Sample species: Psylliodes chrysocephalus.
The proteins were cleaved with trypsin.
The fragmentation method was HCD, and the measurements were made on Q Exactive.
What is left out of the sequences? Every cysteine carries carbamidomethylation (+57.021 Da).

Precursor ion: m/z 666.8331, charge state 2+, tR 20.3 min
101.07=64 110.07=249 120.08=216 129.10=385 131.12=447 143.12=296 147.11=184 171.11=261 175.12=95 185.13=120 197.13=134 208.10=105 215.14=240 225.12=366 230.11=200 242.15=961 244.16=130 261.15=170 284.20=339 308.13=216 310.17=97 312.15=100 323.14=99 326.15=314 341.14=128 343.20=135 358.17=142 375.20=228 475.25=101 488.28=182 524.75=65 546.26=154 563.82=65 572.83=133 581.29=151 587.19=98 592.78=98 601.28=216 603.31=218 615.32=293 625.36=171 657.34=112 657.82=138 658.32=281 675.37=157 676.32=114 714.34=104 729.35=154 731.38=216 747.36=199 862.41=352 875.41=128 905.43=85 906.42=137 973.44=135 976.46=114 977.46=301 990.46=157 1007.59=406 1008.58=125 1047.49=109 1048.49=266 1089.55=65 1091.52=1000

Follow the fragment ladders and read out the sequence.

For precursor m/z 666.8331 and charge 2+: neutral mass 1331.652 Da.

Reading the y ions from the C-terminus, with water plus a proton (19.018) as the start:
y1 147.11: +128.09 = K
y2 261.15: +114.04 = N
y3 375.20: +114.05 = N
y4 488.28: +113.08 = L/I
y5 603.31: +115.03 = D
y7 862.41: +259.10 = a gap that fits C(+57.02) + V, or M + Q (order open)
y8 990.46: +128.05 = Q
y9 1091.52: +101.06 = T
Difference between MH+ and the last y ion: 241.14 = a gap that fits L/I + Q (order open)

b series from the N-terminal end, starting value H+ (1.007):
b2 242.15: +241.14 = a gap that fits L/I + Q (order open)
b3 343.20: +101.05 = T

Reading, N- to C-terminus: {241.14}TQ{259.10}DLNNK (unresolved stretches are given as masses). Any L could be I.

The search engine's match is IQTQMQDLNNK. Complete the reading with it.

241.14: IQ, 241.143 by calculation
259.10: MQ, 259.099 by calculation
The peptide's calculated mass is 1331.650 Da.

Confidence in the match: almost certain, 99%
Labelled peaks:
101.07,imm(Q)
129.10,y1-18
147.11,y1
225.12,b2-17
230.11,int. QT
242.15,b2
261.15,y2
343.20,b3
358.17,y3-17
375.20,y3
488.28,y4
546.26,y9^2
601.28,y10-18^2
603.31,y5
657.82,precursor-18^2
658.32,precursor-17^2
714.34,y6-17
862.41,y7
973.44,y8-17
990.46,y8
1091.52,y9